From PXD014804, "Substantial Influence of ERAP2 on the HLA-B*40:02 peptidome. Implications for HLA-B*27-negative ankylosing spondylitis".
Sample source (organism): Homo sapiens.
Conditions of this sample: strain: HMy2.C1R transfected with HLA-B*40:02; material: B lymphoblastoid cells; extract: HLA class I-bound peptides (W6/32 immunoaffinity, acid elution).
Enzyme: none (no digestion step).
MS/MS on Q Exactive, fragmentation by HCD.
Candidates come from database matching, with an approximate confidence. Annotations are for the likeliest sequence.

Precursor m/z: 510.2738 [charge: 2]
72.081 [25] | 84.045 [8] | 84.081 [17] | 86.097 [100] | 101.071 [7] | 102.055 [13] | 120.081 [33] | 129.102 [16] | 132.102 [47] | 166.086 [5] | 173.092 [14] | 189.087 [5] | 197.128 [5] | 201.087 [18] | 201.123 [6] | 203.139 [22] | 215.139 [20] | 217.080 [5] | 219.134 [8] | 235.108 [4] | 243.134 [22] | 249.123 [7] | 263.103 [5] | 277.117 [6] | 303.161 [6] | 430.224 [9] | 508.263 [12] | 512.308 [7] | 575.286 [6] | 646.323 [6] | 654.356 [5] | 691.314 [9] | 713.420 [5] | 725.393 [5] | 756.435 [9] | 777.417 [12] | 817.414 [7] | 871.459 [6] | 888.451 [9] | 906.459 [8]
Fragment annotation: 132.102 is y1 +L; 203.139 is y2 +A; 777.417 is y7; 906.459 is y8 +E; 243.134 is b2 +IE; 817.414 is b7; 888.451 is b8 +A; 713.420 is y7-CH4SO; 215.139 is a2; 173.092 is int EA-CO; 201.087 is int EA; 84.045 is imm. E-H2O; 84.081 is imm. K-NH3; 86.097 is imm. L/I; 102.055 is imm. E
Rank 1: IEKM[Oxidation]LGEAL
Chance of being right: 65%
Other candidates: LEDVNVFAL (30%)
Another sequence also explains some of the peaks.
Measured neutral mass: 1018.533 Da